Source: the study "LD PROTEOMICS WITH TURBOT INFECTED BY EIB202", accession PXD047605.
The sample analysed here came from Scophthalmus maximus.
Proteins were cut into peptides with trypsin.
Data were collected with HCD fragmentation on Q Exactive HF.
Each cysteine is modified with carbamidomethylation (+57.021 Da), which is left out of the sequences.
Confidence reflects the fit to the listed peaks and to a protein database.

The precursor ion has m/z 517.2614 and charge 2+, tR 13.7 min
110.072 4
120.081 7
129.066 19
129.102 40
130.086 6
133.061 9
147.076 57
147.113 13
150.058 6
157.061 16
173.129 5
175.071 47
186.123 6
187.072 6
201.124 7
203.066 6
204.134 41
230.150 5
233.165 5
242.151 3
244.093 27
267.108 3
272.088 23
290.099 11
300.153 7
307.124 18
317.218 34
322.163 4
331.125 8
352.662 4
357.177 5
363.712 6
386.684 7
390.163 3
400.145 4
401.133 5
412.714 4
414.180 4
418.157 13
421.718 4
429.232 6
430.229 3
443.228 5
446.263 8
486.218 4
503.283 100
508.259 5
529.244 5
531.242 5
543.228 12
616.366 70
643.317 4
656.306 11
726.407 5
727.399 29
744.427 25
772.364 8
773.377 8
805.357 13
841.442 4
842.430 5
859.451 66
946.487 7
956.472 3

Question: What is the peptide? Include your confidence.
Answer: {"SSDQLGELGK": "very strong"}

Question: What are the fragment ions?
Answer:
503.28	y5
616.37	y6
859.45	y8
147.08	a2
175.07	b2
204.13	y2
129.10	y1-18
317.22	y3
727.40	y7-17
244.09	internal DQ
744.43	y7
272.09	b3-18
157.06	b2-18
147.11	y1
418.16	b4
290.10	b3
446.26	y4
331.13	internal SDQ
946.49	y9
300.15	internal LGE
203.07	internal SD
429.23	y4-17
186.12	y2-18
187.07	internal GE
130.09	y1-17
363.71	y7-18^2
508.26	precursor-18^2
357.18	internal DQL
531.24	b5
842.43	y8-17
401.13	b4-17
421.72	y8-17^2
400.15	b4-18
841.44	y8-18
390.16	a4
242.15	internal QL
430.23	y8^2